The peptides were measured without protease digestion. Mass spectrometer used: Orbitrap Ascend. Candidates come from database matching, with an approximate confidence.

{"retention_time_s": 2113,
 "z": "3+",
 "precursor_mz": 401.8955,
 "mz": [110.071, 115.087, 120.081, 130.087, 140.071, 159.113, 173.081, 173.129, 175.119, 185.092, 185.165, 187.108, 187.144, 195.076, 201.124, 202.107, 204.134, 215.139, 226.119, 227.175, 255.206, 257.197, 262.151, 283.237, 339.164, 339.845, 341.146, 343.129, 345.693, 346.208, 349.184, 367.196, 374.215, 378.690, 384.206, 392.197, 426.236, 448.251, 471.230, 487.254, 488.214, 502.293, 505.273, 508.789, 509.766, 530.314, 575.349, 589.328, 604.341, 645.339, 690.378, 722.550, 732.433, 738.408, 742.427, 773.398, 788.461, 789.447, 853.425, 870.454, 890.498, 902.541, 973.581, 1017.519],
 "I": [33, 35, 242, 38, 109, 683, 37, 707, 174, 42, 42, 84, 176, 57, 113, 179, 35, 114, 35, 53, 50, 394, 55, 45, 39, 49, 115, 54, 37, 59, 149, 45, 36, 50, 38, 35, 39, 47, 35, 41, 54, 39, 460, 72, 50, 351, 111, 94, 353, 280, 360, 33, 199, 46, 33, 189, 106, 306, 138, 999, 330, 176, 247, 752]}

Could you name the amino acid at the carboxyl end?
Arginine, i.e. R.

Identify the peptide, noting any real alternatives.
ETAGLKVGVSSR, 99%

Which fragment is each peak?
175.12 = y1; 262.15 = y2; 349.18 = y3; 448.25 = y4; 505.27 = y5; 604.34 = y6; 732.43 = y7; 902.54 = y9; 973.58 = y10; 341.15 = b4-18; 738.41 = b8-18
Another precursor seems to contribute: TVITVDTKAAGK (3+), giving 201.12 = b2; 204.13 = y2; 346.21 = y4; 575.35 = y6; 690.38 = y7; 789.45 = y8; 890.50 = y9